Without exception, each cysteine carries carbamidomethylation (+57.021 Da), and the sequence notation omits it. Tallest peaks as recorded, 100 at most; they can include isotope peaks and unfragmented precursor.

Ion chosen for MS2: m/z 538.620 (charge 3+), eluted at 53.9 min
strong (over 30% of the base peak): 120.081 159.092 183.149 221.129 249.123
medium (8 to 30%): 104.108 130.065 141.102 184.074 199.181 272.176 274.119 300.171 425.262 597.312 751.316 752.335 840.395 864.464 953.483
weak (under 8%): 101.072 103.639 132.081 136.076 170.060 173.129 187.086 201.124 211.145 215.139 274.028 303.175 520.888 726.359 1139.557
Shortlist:
1) TFLLWLNEGDHIR (99%)
Mods: none; Calculated monoisotopic mass: 1612.8362 Da; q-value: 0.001; Observed mass: 1612.838 Da; Order not fixed by the main ion series: T1-F2, G9-D10, H11-R13
Peak assignments: 221.129 = a2, 249.123 = b2, 120.081 = imm. F, 159.092 = imm. W, 272.176 = LW-CO internal, 840.395 = y7, 953.483 = y8, 300.171 = LW internal, 597.312 = y5, 425.262 = y3, 726.359 = y6, 1139.557 = y9

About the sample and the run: This sample is of Macrostomum lignano origin. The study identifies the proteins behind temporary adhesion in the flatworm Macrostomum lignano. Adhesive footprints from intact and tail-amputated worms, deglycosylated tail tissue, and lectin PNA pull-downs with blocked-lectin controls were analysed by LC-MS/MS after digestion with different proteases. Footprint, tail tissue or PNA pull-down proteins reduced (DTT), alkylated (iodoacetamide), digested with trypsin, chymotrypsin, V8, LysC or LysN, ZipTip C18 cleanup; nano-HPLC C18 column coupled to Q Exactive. The sample: strain: DV1; material: tail tissue; extract: deglycosylated. The digest was prepared with trypsin. Spectra were acquired by HCD fragmentation; the instrument was Q Exactive.